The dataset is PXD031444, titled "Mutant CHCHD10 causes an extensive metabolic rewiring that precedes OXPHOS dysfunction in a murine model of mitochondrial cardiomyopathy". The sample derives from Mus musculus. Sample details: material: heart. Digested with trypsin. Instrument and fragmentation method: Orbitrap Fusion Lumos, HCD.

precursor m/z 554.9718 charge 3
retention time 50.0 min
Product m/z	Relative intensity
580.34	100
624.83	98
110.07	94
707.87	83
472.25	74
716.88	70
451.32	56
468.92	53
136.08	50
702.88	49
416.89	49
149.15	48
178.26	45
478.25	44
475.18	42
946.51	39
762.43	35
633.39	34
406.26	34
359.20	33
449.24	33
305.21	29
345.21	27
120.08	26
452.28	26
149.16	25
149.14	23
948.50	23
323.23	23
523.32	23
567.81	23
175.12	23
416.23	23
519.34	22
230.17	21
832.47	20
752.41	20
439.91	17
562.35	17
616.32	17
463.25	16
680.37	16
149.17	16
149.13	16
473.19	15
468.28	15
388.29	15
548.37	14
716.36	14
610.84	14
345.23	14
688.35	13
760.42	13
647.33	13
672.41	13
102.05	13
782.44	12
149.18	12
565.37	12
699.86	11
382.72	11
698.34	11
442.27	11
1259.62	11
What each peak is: 832.47 = y7 | 946.51 = y8 +N | 452.28 = b1 +(tmtpro)-F | 523.32 = b2 +A | 580.34 = b3 +G | 359.20 = b4++ +H | 416.23 = b5++ +N | 567.81 = b7++ +FR | 624.83 = b8++ +N | 716.88 = b10++ +PS | 616.32 = b8-NH3++ | 707.87 = b10-H2O++ | 110.07 = Imm-H | 120.08 = Imm-F | 305.21 = cleaved tag
Rank 1: (tmtpro)-FAGHNFRNPSVL
Probability correct: 0.99
Mods: a TMTpro tag on the N-terminus; Elemental formula: C70[13C]7H116N20[15N]2O19; Precursor mass error: -1.6 ppm; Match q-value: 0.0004; Protein match: Gamma-enolase (Eno2, P17183); Location: 423-434; Precursor neutral mass: 1661.894 Da